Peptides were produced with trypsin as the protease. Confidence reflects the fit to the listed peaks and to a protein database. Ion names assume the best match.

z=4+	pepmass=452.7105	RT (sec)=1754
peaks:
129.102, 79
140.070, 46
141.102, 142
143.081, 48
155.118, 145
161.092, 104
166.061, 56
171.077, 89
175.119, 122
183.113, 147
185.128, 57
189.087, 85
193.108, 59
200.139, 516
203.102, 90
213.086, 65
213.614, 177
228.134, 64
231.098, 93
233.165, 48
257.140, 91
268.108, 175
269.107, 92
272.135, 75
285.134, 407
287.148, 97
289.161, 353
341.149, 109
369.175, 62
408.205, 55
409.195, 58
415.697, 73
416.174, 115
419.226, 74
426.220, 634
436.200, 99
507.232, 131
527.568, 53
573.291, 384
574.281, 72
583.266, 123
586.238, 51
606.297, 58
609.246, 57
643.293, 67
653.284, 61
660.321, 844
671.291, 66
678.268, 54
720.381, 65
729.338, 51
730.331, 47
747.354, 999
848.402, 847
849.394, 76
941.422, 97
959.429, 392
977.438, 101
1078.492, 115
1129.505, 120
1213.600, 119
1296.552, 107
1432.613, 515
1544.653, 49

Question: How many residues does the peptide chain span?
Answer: Length: 15 residues.

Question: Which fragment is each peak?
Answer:
175.119  y1
289.161  y2
426.220  y3
213.614  y3++
573.291  y4
287.148  y4++
660.321  y5
747.354  y6
848.402  y7
977.438  y8
1078.492  y9
583.266  y10++
1296.552  y11
527.568  y13+++
228.134  b2
730.331  b6
272.135  y2-NH3
409.195  y3-NH3
729.338  y6-H2O
415.697  y7-H2O++
959.429  y8-H2O
200.139  a2
161.092  internal ST-CO
171.077  internal ST-H2O
189.087  internal ST
203.102  internal TE-CO
213.086  internal TE-H2O
231.098  internal TE
257.140  internal FH-CO
269.107  internal HM
285.134  internal FH
416.174  internal FHM

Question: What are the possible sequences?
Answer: NLFHMSTETSSFHNR
How sure: 0.99

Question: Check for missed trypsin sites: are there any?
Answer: The peptide contains none.

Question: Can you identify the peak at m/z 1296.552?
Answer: It is y11 at m/z 1296.552: the last 11 residues (MSTETSSFHNR), charge 1+.